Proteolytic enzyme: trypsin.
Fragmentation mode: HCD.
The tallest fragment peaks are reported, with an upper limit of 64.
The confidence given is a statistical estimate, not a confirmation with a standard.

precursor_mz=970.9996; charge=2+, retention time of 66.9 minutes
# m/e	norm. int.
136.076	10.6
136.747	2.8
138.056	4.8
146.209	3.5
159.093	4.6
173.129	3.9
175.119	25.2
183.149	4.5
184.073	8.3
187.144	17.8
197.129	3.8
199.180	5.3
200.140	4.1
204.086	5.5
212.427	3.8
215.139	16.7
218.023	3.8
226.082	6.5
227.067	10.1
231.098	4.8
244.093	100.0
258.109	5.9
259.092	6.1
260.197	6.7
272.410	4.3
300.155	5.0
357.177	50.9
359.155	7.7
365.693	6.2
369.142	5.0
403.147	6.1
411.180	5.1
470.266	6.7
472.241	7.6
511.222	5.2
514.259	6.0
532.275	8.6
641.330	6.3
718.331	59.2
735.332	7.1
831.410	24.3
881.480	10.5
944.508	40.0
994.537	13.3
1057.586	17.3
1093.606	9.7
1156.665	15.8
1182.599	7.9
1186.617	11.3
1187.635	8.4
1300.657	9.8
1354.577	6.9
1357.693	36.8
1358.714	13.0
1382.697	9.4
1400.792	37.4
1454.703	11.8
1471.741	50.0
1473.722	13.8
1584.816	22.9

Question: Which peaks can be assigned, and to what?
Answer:
175.119  y1
532.275  y4
718.331  y6
831.410  y7
944.508  y8
1057.586  y9
1186.617  y10
1300.657  y11
1357.693  y12
1471.741  y13
1584.816  y14
244.093  b2
357.177  b3
470.266  b4
641.330  b6
514.259  y4-18
1454.703  y13-17
226.082  b2-18
227.067  b2-17
231.098  int EE-28
259.092  int EE
300.155  int IGE

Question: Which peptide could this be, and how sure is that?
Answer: DQLLNGNEILIGEELDR (almost certain, 99%)